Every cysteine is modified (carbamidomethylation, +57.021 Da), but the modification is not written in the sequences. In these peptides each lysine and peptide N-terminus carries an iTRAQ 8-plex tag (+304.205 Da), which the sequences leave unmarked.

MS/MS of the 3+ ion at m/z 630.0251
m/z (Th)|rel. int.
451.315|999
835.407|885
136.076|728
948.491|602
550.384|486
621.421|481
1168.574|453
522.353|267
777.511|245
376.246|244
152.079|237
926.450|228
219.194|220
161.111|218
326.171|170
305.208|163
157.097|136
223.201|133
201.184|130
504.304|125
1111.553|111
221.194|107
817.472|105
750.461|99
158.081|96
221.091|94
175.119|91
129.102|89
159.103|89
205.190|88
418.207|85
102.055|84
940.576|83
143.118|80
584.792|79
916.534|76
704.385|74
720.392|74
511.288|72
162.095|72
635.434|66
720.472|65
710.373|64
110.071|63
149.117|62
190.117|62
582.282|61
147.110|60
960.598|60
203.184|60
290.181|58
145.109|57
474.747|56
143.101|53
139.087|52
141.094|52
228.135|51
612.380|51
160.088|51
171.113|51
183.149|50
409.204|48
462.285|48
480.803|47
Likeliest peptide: AQTDDIYGVAVK, probability 99%
Explained intensity: 58% | Backbone bonds with an ion: 9 of 11 | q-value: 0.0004 | Protein match: Fructose-1,6-bisphosphatase, cytosolic (FBPC1, B7FPX3) | Protein positions: 113-124 | Taxon: Phaeodactylum tricornutum | Measured neutral mass: 1887.053 Da | Order taken from the database: T3-D5
Annotated peaks: 129.102 = int. GV-CO; 136.076 = imm Y; 143.118 = int. VA-CO; 157.097 = int. GV; 171.113 = int. VA; 221.091 = int. YG; 228.135 = int. GVA; 376.246 = b1+; 451.315 = y1+; 504.304 = b2+; 550.384 = y2+; 621.421 = y3+; 777.511 = y5+; 835.407 = b5+; 940.576 = y6+; 948.491 = b6+; 1111.553 = b7+; 1168.574 = b8+

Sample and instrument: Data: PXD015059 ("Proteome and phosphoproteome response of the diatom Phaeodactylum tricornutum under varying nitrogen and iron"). The sample was taken from Phaeodactylum tricornutum. Sample details: material: cells. The proteins underwent trypsin digestion. Mass spectrometer used: LTQ Orbitrap Velos.